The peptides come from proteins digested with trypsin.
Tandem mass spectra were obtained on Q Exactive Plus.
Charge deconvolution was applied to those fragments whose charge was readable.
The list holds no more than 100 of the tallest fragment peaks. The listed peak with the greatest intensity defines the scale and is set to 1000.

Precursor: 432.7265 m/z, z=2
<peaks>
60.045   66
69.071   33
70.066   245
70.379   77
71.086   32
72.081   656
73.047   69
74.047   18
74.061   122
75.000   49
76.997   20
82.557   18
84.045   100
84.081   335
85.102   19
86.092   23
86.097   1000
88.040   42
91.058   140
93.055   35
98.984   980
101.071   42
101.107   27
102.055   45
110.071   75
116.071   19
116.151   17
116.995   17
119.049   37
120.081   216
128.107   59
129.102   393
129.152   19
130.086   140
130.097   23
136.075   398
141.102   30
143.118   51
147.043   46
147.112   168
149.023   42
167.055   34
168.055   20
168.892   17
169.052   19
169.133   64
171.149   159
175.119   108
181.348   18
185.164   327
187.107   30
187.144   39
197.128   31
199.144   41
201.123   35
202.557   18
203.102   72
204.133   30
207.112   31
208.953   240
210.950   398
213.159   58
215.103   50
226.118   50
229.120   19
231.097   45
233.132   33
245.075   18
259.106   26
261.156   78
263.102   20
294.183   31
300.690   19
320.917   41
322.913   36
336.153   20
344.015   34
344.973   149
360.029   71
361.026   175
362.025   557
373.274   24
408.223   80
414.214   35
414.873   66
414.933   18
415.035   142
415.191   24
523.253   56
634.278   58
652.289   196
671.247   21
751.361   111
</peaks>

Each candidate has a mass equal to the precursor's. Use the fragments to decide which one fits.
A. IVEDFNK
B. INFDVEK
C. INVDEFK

Option A. Matched b and y ions stand at 7 for A, 2 for B and 3 for C.

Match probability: 0.99
Matched peaks:
72.081: immonium V
84.045: immonium E-H2O
84.081: immonium K-NH3
86.097: immonium L/I
88.040: immonium D
101.107: immonium K
102.055: immonium E
120.081: immonium F
129.102: y1-H2O
130.086: y1-NH3
147.112: y1
185.164: a2
213.159: b2
261.156: y2
408.223: y3
523.253: y4
634.278: y5-H2O
652.289: y5
751.361: y6